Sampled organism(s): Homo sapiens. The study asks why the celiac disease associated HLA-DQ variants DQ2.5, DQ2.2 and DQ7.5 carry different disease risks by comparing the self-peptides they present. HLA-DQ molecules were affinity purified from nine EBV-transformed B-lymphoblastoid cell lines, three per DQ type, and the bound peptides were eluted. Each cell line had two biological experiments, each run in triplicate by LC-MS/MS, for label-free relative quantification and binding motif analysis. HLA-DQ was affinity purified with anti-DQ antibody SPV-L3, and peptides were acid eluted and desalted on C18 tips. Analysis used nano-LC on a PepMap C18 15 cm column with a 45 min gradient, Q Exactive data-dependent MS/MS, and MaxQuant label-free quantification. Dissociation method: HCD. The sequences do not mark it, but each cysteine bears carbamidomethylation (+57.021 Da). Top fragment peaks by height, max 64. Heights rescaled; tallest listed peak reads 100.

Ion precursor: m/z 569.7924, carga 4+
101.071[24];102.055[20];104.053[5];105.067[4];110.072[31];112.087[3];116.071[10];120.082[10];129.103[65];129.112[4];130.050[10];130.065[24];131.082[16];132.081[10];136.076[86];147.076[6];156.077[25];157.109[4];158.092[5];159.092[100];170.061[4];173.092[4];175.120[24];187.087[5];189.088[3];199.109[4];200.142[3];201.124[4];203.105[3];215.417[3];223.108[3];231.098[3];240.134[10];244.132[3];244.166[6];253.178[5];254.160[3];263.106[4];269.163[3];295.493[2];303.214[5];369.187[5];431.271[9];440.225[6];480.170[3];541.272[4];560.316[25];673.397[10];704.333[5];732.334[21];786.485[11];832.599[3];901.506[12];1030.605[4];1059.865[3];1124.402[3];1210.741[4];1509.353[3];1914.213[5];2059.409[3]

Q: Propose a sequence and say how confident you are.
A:
1. RPDAEYWNSQKDLLEQKR [high]

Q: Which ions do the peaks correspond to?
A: 175.120 [y1], 303.214 [y2], 431.271 [y3], 560.316 [y4], 673.397 [y5], 786.485 [y6], 901.506 [y7], 254.160 [b2], 369.187 [b3], 440.225 [b4], 732.334 [b6], 157.109 [y1-H2O], 158.092 [y1-NH3], 129.112 [a1], 704.333 [a6], 101.071 [imm. Q], 102.055 [imm. E], 112.087 [imm. R-NH3], 136.076 [imm. Y], 159.092 [imm. W]

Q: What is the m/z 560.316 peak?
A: The ion at m/z 560.316 is y4, corresponding to the last 4 residues (EQKR), charge 1+.

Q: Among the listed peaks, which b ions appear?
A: b2, b3, b4 and b6.